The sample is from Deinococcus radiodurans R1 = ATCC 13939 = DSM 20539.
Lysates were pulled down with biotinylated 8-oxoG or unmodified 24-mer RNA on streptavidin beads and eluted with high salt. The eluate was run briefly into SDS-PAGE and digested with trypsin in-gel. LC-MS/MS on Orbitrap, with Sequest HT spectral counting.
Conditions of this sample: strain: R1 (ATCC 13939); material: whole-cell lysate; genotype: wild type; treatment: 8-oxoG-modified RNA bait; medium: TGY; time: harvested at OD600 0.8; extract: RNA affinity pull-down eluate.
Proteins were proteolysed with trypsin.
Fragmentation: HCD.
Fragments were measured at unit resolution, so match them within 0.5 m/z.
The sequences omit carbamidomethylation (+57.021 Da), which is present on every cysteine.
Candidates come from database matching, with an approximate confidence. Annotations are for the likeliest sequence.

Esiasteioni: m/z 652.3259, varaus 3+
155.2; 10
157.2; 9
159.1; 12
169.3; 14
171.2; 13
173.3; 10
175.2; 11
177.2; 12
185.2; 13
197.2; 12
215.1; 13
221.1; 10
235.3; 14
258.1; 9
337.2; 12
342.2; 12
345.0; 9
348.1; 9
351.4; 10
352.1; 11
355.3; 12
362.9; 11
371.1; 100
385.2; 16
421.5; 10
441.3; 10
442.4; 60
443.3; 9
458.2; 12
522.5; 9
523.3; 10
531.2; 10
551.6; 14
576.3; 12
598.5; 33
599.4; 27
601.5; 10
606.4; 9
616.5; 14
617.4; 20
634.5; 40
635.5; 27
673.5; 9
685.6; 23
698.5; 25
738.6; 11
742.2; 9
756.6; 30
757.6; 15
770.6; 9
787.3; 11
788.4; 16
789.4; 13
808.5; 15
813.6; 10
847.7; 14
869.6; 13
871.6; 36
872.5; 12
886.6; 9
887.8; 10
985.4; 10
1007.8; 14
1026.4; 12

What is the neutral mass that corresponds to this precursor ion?
Take the m/z, subtract 1.00728, multiply what remains by 3, and you get 1953.956 Da.

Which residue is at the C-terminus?
Arginine (R).

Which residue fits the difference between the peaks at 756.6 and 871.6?
Taking the difference yields 115.0, in agreement with aspartate (D), residue mass 115.0.

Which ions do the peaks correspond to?
157.2 is y1-H2O; 159.1 is W immonium; 173.3 is y3(2+); 175.2 is y1; 342.2 is b3-NH3; 442.4 is y4; 443.3 is y4 M+1; 598.5 is y6; 685.6 is y7; 756.6 is y8; 871.6 is y9; 872.5 is y9 M+1; 886.6 is b7

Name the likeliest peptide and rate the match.
NDEQNWVVVDASGVPLGR [0.99]